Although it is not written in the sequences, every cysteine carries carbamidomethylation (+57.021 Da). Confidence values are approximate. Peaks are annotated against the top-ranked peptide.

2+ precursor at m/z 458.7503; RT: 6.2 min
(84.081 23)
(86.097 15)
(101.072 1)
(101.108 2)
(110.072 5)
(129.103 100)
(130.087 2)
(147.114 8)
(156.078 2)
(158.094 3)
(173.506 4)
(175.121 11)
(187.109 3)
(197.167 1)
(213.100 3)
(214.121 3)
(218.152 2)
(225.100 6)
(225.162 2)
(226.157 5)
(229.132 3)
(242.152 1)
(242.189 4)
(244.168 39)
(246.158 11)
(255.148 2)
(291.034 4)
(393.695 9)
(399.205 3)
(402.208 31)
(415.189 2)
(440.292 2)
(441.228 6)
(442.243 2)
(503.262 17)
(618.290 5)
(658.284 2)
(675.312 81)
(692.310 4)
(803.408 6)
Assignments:
y1: 175.121
y2: 246.158
y4: 503.262
y5: 618.290
y6: 675.312
y7: 803.408
y7^2: 402.208
b2: 242.189
y1-NH3: 158.094
y2-NH3: 229.132
y6-NH3: 658.284
y7-NH3^2: 393.695
b2-NH3: 225.162
imm K-NH3: 84.081
imm L/I: 86.097
imm Q: 101.072
imm K: 101.108
Peptide: LKGDQEAR
Confidence: very high
Mods: none; Molecular formula: C37H65N13O14; Theoretical neutral mass: 915.4774 Da; Mass error: +9.4 ppm; Matched intensity: 52%; Protein match: Glycine--tRNA ligase 1, mitochondrial (GRS1, P38088); Position in protein: 145-152; Precursor neutral mass: 915.486 Da

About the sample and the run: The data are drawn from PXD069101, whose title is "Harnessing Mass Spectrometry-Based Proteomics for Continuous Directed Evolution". The sample under study is from Saccharomyces cerevisiae. Yeast OrthoRep populations carrying the Arabidopsis methionine synthases AtMS1 or AtMS2 were continuously evolved under rising selenomethionine in methionine-free medium. Label-free untargeted proteomics compared evolved with unevolved (starter) populations of each enzyme to assess target enzyme abundance and host methionine metabolic adaptation. Digestion enzyme: trypsin. Fragmentation method: HCD.